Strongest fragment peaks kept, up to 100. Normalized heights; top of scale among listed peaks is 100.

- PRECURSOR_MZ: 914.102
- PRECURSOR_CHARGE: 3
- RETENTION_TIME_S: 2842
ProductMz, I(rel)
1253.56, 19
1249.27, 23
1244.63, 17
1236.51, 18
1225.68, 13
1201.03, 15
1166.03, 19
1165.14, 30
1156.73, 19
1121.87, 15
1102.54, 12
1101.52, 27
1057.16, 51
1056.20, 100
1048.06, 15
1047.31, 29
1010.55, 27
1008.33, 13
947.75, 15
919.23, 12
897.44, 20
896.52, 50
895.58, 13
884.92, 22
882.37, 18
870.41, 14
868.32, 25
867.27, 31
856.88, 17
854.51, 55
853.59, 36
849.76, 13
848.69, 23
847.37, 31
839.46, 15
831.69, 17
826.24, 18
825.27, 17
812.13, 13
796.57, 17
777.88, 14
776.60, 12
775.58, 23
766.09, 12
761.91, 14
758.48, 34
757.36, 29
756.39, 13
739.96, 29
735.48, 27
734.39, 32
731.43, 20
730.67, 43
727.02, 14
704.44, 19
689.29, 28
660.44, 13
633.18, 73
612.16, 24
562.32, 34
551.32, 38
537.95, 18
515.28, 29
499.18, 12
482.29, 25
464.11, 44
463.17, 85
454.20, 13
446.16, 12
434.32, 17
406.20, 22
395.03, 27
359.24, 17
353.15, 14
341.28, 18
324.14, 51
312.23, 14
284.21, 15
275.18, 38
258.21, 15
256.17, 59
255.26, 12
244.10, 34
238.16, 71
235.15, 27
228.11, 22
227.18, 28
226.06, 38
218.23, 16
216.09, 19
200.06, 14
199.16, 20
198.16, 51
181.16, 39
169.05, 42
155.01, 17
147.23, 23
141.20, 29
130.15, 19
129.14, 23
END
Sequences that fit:
1) QDPASMPC(+57.02)TRPPSAPHYLTAVGMGAK [99%]
PTMs: carbamidomethylation on C8; Theoretical neutral mass: 2739.2931 Da; Cleavages seen: 15 of 25; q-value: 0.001; From protein: Ephrin type-A receptor 2 (EPHA2, P29317); Location: 318-343; Taxon: Homo sapiens; Precursor neutral mass: 2739.284 Da; Termini: one end was not made by the enzyme; Order not shown by the fragments: Q1-D2, P3-A4, P7-A14, P15-H16
Explained peaks: y1-18 = 129.14, y1 = 147.23, a2 = 216.09, y2 = 218.23, b2-18 = 226.06, b2 = 244.10, y3 = 275.18, b3-17 = 324.14, y4 = 406.20, y5-17 = 446.16, y5 = 463.17, b5 = 499.18, y6 = 562.32, y7 = 633.18, b13-18(2+) or y20(3+) = 704.44, y8 = 734.39, b14-18(2+) = 739.96, y9 = 847.37, y10 = 1010.55, y20(2+) = 1056.20, y21(2+) = 1121.87, y22(2+) = 1165.14, y12 = 1244.63, y24(2+) = 1249.27

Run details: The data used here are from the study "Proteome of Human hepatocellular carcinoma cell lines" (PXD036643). Source organism: Homo sapiens. Recorded for this sample: run type: fraction series; strain: HCCLM3; material: cultured cells; health: hepatocellular carcinoma; medium: DMEM with 10% fetal bovine serum; extract: whole-cell lysate tryptic peptides, high-pH reversed-phase fractionated; fraction: 6. enzyme=trypsin. MS2 spectra: HCD, acquired on Q Exactive HF. Fragments were measured at unit resolution, so match them within 0.5 m/z.